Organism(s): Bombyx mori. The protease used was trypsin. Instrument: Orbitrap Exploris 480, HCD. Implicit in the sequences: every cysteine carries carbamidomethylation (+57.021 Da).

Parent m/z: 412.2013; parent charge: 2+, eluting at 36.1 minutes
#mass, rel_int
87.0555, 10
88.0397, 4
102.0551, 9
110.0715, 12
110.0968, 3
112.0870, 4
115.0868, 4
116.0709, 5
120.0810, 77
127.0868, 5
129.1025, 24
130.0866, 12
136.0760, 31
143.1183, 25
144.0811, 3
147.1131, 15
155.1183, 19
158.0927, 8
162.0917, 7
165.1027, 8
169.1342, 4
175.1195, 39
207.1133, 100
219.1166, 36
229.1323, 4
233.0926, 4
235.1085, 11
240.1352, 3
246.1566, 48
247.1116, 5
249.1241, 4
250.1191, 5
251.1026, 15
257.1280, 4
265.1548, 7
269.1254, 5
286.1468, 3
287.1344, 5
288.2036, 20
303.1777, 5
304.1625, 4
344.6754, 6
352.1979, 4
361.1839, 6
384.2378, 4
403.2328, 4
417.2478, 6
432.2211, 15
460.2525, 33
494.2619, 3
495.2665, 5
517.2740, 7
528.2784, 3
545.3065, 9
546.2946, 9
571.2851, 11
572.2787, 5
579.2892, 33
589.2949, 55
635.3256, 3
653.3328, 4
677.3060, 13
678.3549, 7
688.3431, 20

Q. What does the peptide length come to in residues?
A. Number of residues: 7.

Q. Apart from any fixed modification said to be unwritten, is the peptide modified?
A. No reportable modification.

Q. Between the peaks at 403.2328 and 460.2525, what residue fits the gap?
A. The two peaks differ by 57.0197; this matches glycine (G), residue mass 57.0215.

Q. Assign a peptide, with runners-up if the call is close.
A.
1. SFEGVER (very strong)

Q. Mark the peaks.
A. imm(E) = 102.0551, imm(R-NH3) = 112.0870, imm(F) = 120.0810, y_1-NH3 = 158.0927, y_1 = 175.1195, a_2 = 207.1133, b_2 = 235.1085, y_2-NH3 = 287.1344, y_2 = 304.1625, y_3 = 403.2328, y_4 = 460.2525, y_5-H2O = 571.2851, y_5 = 589.2949
Looks chimeric with: M(+15.99)VFADAR (2+, m/z 413.20): y_2 = 246.1566, b_2 = 247.1116, y_3 = 361.1839, y_4 = 432.2211, y_5 = 579.2892, y_6 = 678.3549